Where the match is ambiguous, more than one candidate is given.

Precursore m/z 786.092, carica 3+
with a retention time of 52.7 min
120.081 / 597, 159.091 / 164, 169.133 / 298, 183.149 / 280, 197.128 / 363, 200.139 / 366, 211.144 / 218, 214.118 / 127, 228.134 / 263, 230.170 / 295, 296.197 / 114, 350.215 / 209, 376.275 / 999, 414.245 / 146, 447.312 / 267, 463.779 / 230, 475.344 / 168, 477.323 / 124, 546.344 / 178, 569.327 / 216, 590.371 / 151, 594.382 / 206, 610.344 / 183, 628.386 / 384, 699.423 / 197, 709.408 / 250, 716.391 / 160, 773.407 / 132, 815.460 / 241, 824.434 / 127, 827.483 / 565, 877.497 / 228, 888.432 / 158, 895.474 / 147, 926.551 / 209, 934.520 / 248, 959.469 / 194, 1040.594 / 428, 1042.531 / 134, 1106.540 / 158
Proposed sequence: (+229.16)-GLIDAQVNPLFADYSM(+15.99)K(+229.16)
Assignment confidence: 0.99
Theoretical neutral mass: 2355.2550 Da; Explained intensity: 64%; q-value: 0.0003; Termini: one end was not made by the enzyme; Stretches of unproven order: G1-D4, P9-L10, S15-M16
Assigned peaks:
120.081  imm F
183.149  int. PL-28
200.139  int. QV-28
211.144  int. PL
214.118  int. VN
228.134  int. QV
230.170  whole tag
376.275  y1
546.344  y3-64
610.344  y3
628.386  b4
699.423  b5
709.408  y4-64
773.407  y4
824.434  y5-64
827.483  b6
888.432  y5
895.474  y6-64
926.551  b7
959.469  y6
1040.594  b8
1106.540  y7

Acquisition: Source species: Oceanidesulfovibrio marinus. Sample details: run type: fraction series; strain: CS1; material: cells. Proteolysis was carried out with trypsin. Acquisition: HCD on Q Exactive Plus.